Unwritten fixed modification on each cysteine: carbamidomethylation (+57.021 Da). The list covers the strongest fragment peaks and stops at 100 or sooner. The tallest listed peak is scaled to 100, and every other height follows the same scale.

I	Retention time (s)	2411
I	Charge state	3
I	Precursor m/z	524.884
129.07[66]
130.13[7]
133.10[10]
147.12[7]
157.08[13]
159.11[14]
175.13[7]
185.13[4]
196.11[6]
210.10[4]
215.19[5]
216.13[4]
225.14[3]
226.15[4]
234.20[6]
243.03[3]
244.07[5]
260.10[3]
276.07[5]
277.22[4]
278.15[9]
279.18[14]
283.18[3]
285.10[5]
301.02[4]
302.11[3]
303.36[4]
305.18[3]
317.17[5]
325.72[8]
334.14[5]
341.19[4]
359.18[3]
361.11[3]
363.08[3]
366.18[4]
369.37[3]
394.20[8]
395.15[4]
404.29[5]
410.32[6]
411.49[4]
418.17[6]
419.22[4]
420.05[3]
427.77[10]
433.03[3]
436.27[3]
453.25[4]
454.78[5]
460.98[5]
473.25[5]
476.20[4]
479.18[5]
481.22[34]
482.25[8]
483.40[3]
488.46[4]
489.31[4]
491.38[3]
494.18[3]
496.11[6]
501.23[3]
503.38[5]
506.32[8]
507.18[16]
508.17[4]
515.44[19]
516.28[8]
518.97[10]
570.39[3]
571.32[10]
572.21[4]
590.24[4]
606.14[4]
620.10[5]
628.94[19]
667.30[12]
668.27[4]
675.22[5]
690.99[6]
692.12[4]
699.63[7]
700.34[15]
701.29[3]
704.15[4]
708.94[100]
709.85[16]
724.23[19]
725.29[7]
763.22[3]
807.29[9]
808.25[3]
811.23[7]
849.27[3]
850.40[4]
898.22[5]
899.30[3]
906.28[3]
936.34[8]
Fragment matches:
  147.12 y_1 +K
  234.20 y_2 +S
  394.20 y_3 +C
  481.22 y_4 +S
  667.30 y_5 +W
  724.23 y_6 +G
  507.18 y_9 2+ +DSS
  571.32 y_10 2+ +K
  628.94 y_11 2+ +D
  708.94 y_12 2+ +C
  157.08 b_2 +GV
  317.17 b_3 +C
  675.22 b_6 +DKD
  849.27 b_8 +SS
  906.28 b_9 +G
  129.07 a_2 or y_1-H2O
  518.97 precursor-H2O 3+
  159.11 immonium W
  482.25 y_4 isotope
  668.27 y_5 isotope
  725.29 y_6 isotope
Putative peptide: GVCDKDSSGWSCSK
Certainty: almost certain, 99%
Mods: only the fixed ones
Monoisotopic mass: 1571.6344 Da
Bonds covered: 11 of 13
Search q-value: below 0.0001
Protein match: ATP-dependent RNA helicase DDX3Y (Ddx3y, Q62095)
Protein positions: 52-65
Protein's organism: Mus musculus

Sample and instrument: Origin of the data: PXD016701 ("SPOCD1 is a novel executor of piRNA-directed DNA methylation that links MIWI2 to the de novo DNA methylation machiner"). The biological material was derived from Mus musculus. The sample: material: foetal testis; time: embryonic day 16.5; genotype: wild type; treatment: benzonase; extract: anti-HA immunoprecipitation. The proteins had been digested by trypsin. Spectra were recorded on Orbitrap Fusion Lumos using HCD fragmentation. Low-resolution MS/MS; allow 0.5 m/z on fragment masses.